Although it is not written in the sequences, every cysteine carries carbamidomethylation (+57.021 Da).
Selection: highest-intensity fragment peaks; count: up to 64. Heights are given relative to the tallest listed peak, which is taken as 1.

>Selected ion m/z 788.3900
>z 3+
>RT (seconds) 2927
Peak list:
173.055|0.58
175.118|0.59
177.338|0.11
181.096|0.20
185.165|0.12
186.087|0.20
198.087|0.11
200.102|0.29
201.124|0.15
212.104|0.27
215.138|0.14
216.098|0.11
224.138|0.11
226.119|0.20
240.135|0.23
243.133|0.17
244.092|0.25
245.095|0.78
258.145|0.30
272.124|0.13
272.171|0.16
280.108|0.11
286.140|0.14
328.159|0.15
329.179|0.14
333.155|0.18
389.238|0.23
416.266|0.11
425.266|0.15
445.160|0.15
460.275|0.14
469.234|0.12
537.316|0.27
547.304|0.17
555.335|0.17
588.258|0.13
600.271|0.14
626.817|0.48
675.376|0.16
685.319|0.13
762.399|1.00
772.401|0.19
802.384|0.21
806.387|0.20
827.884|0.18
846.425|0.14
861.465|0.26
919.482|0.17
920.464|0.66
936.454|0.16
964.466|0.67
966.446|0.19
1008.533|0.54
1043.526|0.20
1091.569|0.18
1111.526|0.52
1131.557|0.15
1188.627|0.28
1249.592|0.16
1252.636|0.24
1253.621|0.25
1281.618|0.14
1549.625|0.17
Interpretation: KLGVENCYFPM[Oxidation]FVSQSALEK
Probability: 90%
Lower-ranked matches: none
Precursor mass error: +6.1 ppm
Intensity explained: 36%
Protein match: Bifunctional glutamate/proline--tRNA ligase (EPRS1, P07814)
Position in protein: 1070-1089
Order not shown by the fragments: K1-Y8, P10-M11, L18-K20
Peak annotations: 258.145: y(2)-H2O; 286.140: internal GVE; 329.179: y(6)-H2O 2+; 389.238: y(3); 460.275: y(4); 547.304: y(5); 626.817: y(11) 2+; 675.376: y(6); 762.399: y(7); 861.465: y(8); 964.466: b(8); 1008.533: y(9); 1091.569: y(10)-CH4SO; 1111.526: b(9); 1188.627: y(11)-CH4SO; 1252.636: y(11)

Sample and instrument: Sample species: Homo sapiens. Conditions of this sample: material: lung tissue; clinical group: lung squamous cell carcinoma tumor; method: label-free LC-MS/MS, Q Exactive, basic reversed-phase fractionation; fraction: bRPLC fraction 01. The digesting enzyme was trypsin. Fragmentation | HCD.